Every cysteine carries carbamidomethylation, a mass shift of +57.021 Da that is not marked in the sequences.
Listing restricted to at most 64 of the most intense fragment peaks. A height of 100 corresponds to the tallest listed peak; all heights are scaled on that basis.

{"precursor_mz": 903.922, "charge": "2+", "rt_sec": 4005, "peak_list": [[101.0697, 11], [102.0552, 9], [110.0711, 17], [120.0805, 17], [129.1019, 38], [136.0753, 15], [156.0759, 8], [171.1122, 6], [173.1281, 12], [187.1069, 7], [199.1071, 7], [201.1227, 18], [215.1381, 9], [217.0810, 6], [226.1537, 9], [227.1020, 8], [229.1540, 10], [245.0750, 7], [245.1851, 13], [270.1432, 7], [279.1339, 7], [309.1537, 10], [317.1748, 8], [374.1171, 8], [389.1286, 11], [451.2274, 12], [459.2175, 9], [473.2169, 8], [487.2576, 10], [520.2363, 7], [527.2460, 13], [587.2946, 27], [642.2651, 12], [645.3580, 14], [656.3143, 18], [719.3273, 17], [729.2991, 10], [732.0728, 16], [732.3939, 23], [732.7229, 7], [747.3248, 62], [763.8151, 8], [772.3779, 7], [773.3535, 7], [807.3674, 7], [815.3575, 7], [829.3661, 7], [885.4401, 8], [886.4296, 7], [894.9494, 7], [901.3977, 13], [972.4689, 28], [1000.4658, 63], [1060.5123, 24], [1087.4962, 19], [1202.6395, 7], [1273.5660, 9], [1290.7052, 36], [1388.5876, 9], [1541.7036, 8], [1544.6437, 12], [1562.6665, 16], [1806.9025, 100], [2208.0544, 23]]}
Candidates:
* VREAMCPGVSGEDSSLL [99%]
Modified residues: only the fixed ones
Calculated monoisotopic mass: 1805.8288 Da
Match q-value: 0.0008
From protein: Junction plakoglobin (Jup, Q02257)
Residues: 85-101
Protein's organism: Mus musculus
Residues the ladder does not order: V1-M5, P7-G8, G11-E12
Matched peaks: 245.1851 (y2), 807.3674 (y8), 1060.5123 (y11), 587.2946 (b5), 747.3248 (b6), 901.3977 (b8), 1000.4658 (b9), 1087.4962 (b10), 1273.5660 (b12), 1388.5876 (b13), 1544.6437 (b15-18), 829.3661 (b16-18(2+)), 719.3273 (a6), 972.4689 (a9), 389.1286 (int MCP), 527.2460 (int PGVSGE), 102.0552 (Imm-E)

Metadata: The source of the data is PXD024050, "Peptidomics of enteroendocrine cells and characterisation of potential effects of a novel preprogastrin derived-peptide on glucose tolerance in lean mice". Sample origin: Mus musculus. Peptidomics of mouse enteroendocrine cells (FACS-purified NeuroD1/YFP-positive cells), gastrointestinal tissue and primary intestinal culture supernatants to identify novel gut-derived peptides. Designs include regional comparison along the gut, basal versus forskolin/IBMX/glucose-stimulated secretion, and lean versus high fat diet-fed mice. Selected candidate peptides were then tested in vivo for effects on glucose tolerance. Digestion: none; peptides measured without protease treatment. Analysis was carried out on Q Exactive.